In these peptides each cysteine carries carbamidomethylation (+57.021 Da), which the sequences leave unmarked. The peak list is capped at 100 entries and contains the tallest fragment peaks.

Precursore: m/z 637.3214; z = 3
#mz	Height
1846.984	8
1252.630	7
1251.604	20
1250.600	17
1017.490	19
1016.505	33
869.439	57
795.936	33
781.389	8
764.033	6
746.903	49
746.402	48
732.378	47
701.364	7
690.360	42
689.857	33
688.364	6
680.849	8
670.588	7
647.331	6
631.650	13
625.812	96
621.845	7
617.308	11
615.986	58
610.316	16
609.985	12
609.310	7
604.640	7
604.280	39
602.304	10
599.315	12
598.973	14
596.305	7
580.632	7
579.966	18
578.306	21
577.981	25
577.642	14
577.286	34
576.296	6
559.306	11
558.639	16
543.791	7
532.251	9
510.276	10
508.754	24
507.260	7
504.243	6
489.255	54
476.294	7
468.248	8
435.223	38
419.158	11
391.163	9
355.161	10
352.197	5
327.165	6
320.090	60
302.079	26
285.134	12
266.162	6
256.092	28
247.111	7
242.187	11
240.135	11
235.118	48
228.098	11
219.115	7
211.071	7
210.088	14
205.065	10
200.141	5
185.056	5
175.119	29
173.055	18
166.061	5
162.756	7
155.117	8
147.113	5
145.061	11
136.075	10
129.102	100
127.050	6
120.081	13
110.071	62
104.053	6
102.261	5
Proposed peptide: N(+0.98)GM(+15.99)VLKPHFHKDWQR (prob. 0.98)
Modifications: deamidation on N1 and oxidation on M3 | Elemental formula: C86H128N26O22S | Precursor mass error: +0.3 ppm | Cleavages seen: 12 of 14 | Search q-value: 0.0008 | Species: Homo sapiens | Measured neutral mass: 1908.942 Da | Order taken from the database: N1-G2, W13-Q14
Peak identities:
104.05,Imm-M
110.07,Imm-H
120.08,Imm-F
145.06,a2
173.06,b2
175.12,y1
205.07,int. GM(+15.99)
219.12,int. M(+15.99)V-28
235.12,int. PH
242.19,int. LK
247.11,int. M(+15.99)V
256.09,b3-64
266.16,int. HK
285.13,int. HF
302.08,b3-18
320.09,b3
355.16,b4-64
391.16,a4
419.16,b4
435.22,y6^2
468.25,b5-64
476.29,int. LKPH
489.26,y3
508.75,y7^2
577.29,y8^2
604.28,y4
615.99,precursor-64^3
625.81,y9^2
631.65,precursor-17^3
680.85,y10-18^2
689.86,y10^2
690.36,y10^2 13C
732.38,y5
746.40,y11^2
746.90,y11^2 13C
795.94,y12^2
869.44,y6
1016.51,y7

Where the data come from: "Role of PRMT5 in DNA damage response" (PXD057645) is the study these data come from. Organism: Homo sapiens. Proteins were subjected to digestion with trypsin. The mass spectrometer used was Orbitrap Exploris 240, with HCD as the fragmentation method.